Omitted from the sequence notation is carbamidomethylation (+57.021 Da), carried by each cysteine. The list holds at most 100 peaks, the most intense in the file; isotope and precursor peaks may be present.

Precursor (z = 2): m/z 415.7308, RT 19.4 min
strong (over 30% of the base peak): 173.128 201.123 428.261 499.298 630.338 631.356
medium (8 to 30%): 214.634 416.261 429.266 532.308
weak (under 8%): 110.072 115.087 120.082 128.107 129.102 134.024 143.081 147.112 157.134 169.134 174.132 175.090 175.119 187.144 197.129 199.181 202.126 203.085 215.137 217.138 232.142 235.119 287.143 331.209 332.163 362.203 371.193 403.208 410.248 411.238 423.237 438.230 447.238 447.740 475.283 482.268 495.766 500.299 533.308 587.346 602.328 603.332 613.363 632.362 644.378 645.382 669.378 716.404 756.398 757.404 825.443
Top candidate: SLMAPVGR [99%]
Molecular formula: C35H63N11O10S
Calculated mass: 829.4480 Da
Explained intensity: 73%
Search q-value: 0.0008
Protein: Multiple myeloma tumor-associated protein 2 (MMTAG2, Q9BU76)
Protein positions: 34-41
Species: Homo sapiens
Precursor neutral mass: 829.447 Da
Order not fixed by the main ion series: S1-L2
Identified fragments: 173.128 a2, 630.338 y6, 428.261 y4, 201.123 b2, 499.298 y5, 214.634 y4 2+, 429.266 y4 isotope, 500.299 y5 isotope, 174.132 a2 isotope, 332.163 b3, 175.119 y1, 175.090 int. MA-CO, 215.137 y4 2+ isotope, 411.238 y4-NH3, 197.129 int. PV, 202.126 b2 isotope, 169.134 int. PV-CO, 203.085 int. MA, 482.268 y5-NH3, 331.209 y3, 410.248 y4-H2O, 232.142 y2

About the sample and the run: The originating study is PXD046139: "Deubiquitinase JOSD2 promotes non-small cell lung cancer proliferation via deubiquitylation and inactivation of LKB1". Material from Homo sapiens was analysed. Conditions of this sample: material: cell lysate affinity pull-down. Digestion enzyme: trypsin. The fragmentation method was HCD, and the measurements were made on Q Exactive Plus.